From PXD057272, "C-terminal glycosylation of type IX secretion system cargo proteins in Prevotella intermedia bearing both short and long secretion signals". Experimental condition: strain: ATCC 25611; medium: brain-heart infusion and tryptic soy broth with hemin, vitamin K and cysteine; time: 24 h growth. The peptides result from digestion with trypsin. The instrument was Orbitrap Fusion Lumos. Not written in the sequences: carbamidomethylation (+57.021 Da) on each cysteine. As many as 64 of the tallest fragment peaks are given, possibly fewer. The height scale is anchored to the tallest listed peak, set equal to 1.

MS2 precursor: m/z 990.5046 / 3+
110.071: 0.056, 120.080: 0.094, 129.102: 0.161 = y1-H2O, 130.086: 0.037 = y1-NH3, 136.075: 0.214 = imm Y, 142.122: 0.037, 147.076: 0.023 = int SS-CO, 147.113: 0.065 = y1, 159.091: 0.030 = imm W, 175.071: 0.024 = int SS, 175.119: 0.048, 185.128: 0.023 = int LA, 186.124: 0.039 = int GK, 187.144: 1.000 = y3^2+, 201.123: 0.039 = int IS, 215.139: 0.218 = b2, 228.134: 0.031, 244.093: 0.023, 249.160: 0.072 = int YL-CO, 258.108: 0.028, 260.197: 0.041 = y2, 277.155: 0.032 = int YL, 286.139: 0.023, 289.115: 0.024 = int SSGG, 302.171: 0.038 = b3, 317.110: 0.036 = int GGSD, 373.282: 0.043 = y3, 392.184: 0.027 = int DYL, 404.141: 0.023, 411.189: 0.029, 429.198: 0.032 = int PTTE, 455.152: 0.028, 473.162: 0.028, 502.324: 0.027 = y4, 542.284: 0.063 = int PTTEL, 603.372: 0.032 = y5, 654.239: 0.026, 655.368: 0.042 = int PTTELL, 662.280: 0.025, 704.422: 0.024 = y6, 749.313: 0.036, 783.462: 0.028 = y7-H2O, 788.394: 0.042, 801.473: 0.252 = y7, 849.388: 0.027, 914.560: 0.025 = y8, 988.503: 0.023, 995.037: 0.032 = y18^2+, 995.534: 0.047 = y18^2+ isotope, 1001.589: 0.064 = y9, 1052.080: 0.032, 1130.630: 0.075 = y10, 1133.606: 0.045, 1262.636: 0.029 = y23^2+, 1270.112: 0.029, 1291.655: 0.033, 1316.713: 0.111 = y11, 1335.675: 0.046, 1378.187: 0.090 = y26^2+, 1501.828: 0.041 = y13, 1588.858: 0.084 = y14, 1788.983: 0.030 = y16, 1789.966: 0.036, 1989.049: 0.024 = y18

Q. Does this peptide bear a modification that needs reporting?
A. No, there is none to report.

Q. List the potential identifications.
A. TISSGGSDYLAESLSGKWESLPTTELLK
Confidence in the match: firm

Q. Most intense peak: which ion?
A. m/z 187.144 is due to y3^2+, that is, the last 3 residues (LLK), charge 2+.